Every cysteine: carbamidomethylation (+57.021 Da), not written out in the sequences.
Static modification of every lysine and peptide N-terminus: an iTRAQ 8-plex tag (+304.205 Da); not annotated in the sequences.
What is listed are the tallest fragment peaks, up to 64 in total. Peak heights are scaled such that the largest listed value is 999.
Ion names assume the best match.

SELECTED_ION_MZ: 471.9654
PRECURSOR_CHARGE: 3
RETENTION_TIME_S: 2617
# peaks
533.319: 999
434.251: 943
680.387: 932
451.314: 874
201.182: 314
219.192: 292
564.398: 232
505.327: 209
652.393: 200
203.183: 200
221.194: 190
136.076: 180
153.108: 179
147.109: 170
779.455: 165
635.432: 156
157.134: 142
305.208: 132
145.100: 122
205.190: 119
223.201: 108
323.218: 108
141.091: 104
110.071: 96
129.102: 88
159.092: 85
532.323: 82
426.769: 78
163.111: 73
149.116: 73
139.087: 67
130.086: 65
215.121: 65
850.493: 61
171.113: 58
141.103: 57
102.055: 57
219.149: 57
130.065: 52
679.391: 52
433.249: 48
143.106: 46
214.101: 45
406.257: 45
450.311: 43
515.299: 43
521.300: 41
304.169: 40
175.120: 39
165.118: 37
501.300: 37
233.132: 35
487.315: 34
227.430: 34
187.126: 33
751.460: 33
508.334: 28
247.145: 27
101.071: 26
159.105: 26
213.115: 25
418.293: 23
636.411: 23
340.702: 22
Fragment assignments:
m/z 451.314: y1 +K
m/z 564.398: y2 +I
m/z 635.432: y3 +A
m/z 434.251: b1 +E
m/z 533.319: b2 +V
m/z 680.387: b3 +F
m/z 779.455: b4 +V
m/z 850.493: b5 +A
m/z 406.257: a1
m/z 505.327: a2
m/z 652.393: a3
m/z 751.460: a4
m/z 171.113: int VA
m/z 219.149: int VF-CO
m/z 247.145: int VF
m/z 102.055: Imm-E
m/z 305.208: intact tag
Top hit: EVFVAIK, fair, 65%; or EVFVALK, speculative, 35%
These differ only by I and L, which have the same mass.
Neutral mass: 1412.874 Da

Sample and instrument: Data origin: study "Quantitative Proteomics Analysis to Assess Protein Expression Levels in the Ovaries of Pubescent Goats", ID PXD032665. Material from Capra hircus was analysed. Sample conditions: strain: Anhui white goat; material: ovary; itraq mix: prepubertal and pubertal ovaries. Digestion: trypsin. MS/MS acquired on Q Exactive HF.